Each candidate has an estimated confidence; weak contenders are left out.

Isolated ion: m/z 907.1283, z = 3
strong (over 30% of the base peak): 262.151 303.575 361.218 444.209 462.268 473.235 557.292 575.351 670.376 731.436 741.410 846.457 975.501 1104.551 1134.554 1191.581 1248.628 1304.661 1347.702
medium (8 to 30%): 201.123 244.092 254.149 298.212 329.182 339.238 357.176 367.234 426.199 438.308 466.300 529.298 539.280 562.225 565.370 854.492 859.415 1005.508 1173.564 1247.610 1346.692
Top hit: SLQDIIAILGM[Oxidation]DELSEEDK[Formyl]LTVSR 90%
Elemental formula: C115H195N29O44S | Monoisotopic mass: 2718.3633 Da | Explained intensity: 68% | Bonds covered: 17 of 23 | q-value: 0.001 | Measured neutral mass: 2718.363 Da | Order taken from the database: S1-L2, L9-E13, S23-R24
Fragment assignments: 1191.581 [y(10)] | 262.151 [y(2)] | 462.268 [y(4)] | 975.501 [y(8)] | 361.218 [y(3)] | 557.292 [b(5)] | 444.209 [b(4)] | 731.436 [y(6)] | 741.410 [b(7)] | 846.457 [y(7)] | 575.351 [y(5)] | 1104.551 [y(9)] | 1304.661 [y(11)] | 670.376 [b(6)] | 357.176 [int. LQD] | 854.492 [b(8)] | 539.280 [b(5)-H2O] | 244.092 [int. QD] | 201.123 [b(2)] | 1173.564 [y(10)-H2O] | 329.182 [b(3)] | 426.199 [b(4)-H2O] | 529.298 [a(5)] | 298.212 [int. IIA]

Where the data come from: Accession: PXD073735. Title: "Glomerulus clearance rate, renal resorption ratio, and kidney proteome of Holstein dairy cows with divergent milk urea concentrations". The sample is from Bos taurus. Enzyme used for proteolysis: trypsin. The peptides were measured on Q Exactive HF.